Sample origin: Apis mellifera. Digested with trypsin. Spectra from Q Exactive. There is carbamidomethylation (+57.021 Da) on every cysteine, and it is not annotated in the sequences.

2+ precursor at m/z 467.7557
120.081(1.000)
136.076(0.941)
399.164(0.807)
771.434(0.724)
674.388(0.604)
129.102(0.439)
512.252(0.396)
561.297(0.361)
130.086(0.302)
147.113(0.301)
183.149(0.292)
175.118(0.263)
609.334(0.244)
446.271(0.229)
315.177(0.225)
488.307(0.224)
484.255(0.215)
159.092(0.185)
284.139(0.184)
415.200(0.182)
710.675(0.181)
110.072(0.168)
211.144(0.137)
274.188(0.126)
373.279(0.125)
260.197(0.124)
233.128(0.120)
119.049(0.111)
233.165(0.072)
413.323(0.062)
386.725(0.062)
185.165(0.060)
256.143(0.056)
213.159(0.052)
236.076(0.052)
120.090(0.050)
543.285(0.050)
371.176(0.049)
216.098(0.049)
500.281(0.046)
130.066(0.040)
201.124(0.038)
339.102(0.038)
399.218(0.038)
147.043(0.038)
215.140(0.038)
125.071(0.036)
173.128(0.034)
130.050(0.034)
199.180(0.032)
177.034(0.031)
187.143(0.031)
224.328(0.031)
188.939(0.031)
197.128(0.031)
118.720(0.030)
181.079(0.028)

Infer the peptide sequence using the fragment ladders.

Precursor m/z = 467.7557, charge = 2+, neutral mass = 933.497 Da.

y series | from C-terminus | start H2O + H+ (19.018):
y1 147.113: +128.095 = K
y2 260.197: +113.084 = L/I
y3 373.279: +113.082 = L/I
y4 488.307: +115.028 = D
y5 674.388: +186.081 = W
y6 771.434: +97.046 = P
From the last y ion up to MH+: 163.07 = Y

Match: YPWDIIK, calculated mass 933.496 Da. Note that the steps do not separate L from I.

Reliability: secure
Peak labels: y1-18 129.102; y1-17 130.086; imm(Y) 136.076; y1 147.113; imm(W) 159.092; a2 233.128; y2 260.197; y3 373.279; int. PWD 399.164; int. WDI 415.200; y4 488.307; int. PWDI 512.252; y5 674.388; y6 771.434